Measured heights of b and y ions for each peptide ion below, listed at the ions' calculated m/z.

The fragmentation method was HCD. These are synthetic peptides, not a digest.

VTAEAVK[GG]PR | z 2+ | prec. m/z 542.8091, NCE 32
175.119 30 y1
201.123 280 b2
272.172 350 y2
307.193 20 y4(2+)
342.711 60 y5(2+)
401.203 60 b4
407.227 30 b7(2+)
442.751 50 y7(2+)
472.240 80 b5
493.275 40 y8(2+)
514.310 450 y3
571.309 10 b6
613.378 500 y4
684.415 809 y5
813.446 589 b7
884.495 999 y7
985.543 190 y8

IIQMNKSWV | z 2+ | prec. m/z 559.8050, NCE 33
118.086 581 y1
227.175 999 b2
304.166 244 y2
355.234 662 b3
519.293 465 y4
600.317 70 b5
633.336 569 y5
728.412 81 b6
764.376 767 y6
815.444 407 b7
892.435 639 y7
1005.519 209 y8

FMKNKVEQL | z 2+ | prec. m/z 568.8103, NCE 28
132.102 75 y1
260.160 215 y2
279.116 226 b2
365.708 21 y6(2+)
374.712 21 b6(2+)
389.203 64 y3
407.211 21 b3
429.756 623 y7(2+)
439.234 75 b7(2+)
488.271 43 y4
495.276 462 y8(2+)
503.263 505 b8(2+)
521.254 97 b4
616.366 107 y5
649.349 107 b5
730.409 612 y6
748.417 236 b6
858.504 999 y7
877.460 365 b7
989.545 140 y8
1005.519 64 b8

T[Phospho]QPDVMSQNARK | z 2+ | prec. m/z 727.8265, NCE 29
147.113 20 y1
303.214 20 y2
310.080 20 b2
467.250 60 y8(2+)
488.294 40 y4
573.290 999 y10(2+)
616.353 30 y5
637.320 60 y11(2+)
703.385 160 y6
834.425 180 y7
933.493 160 y8
1048.520 130 y9
1145.573 789 y10
1273.632 20 y11

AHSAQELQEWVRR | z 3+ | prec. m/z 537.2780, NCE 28
175.119 20 y1
209.103 300 b2
296.135 30 b3
493.780 40 y7(2+)
558.301 20 y8(2+)
622.331 30 y9(2+)
624.274 10 b6
657.849 170 y10(2+)
701.365 999 y11(2+)
718.357 10 b12(2+)
769.895 10 y12(2+)

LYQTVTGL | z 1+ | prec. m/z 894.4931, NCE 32
132.102 42 y1
189.123 85 y2
277.155 829 b2
290.171 531 y3
389.239 42 y4
405.213 999 b3
506.261 914 b4
605.329 128 b5
618.346 85 y6
706.377 85 b6
763.398 64 b7

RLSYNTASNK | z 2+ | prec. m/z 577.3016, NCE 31
147.113 679 y1
261.156 659 y2
270.192 70 b2
348.188 579 y3
357.224 50 b3
368.193 200 b6(2+)
403.711 40 b7(2+)
419.225 160 y4
447.227 40 b8(2+)
520.288 180 b4
634.331 420 b5
735.378 430 b6
806.416 999 b7
884.411 80 y8
893.448 959 b8
997.495 80 y9
1007.490 559 b9

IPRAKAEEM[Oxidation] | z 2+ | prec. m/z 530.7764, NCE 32
166.053 999 y1
211.144 50 b2
295.096 130 y2
367.245 130 b3
383.732 190 b7(2+)
448.253 559 b8(2+)
474.234 649 y8(2+)
566.377 290 b5
637.414 270 b6
766.457 809 b7
895.500 839 b8
947.461 140 y8

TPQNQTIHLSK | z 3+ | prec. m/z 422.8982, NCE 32
147.113 296 y1
199.108 259 b2
234.145 611 y2
242.648 370 y4(2+)
299.190 74 y5(2+)
327.166 56 b3
347.229 592 y3
349.713 18 y6(2+)
413.743 18 y7(2+)
441.209 93 b4
460.733 56 b8(2+)
470.764 129 y8(2+)
484.288 999 y4
534.793 74 y9(2+)
569.268 259 b5
583.320 167 y10(2+)
597.372 277 y5
670.315 74 b6
698.420 333 y6
783.400 18 b7
826.478 74 y7
940.521 148 y8
1068.580 18 y9

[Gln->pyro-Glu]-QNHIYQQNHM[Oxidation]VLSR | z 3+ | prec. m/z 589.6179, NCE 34
175.119 120 y1
226.082 30 b2
262.151 100 y2
363.141 999 b3
375.235 160 y3
379.703 120 y6(2+)
384.177 40 b6(2+)
436.724 20 y7(2+)
474.303 320 y4
476.225 360 b4
500.753 20 y8(2+)
564.783 30 y9(2+)
573.757 100 b9(2+)
621.339 150 y5
639.289 170 b5
646.314 210 y10(2+)
696.809 20 b11(2+)
702.856 80 y11(2+)
758.398 70 y6
767.347 100 b6
872.441 40 y7
895.406 60 b7
1000.499 40 y8
1009.449 100 b8

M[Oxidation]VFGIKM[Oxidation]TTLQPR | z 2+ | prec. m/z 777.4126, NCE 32
175.119 202 y1
247.111 525 b2
272.172 646 y2
394.180 474 b3
400.230 172 y3
451.201 262 b4
495.774 232 y8(2+)
564.285 192 b5
580.826 202 y10(2+)
614.362 383 y5
654.361 999 y11(2+)
703.895 91 y12(2+)
715.410 575 y6
862.445 545 y7
990.540 585 y8
1103.624 172 y9
1160.646 434 y10
1307.714 303 y11
1406.782 111 y12

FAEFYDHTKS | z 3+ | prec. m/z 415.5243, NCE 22
106.050 40 y1
219.113 360 b2
234.145 40 y2
236.629 50 y4(2+)
294.143 20 y5(2+)
335.193 60 y3
348.155 90 b3
375.674 60 y6(2+)
449.209 390 y7(2+)
472.251 70 y4
495.224 20 b4
513.730 699 y8(2+)
549.249 999 y9(2+)
587.278 90 y5
750.342 160 y6
897.410 130 y7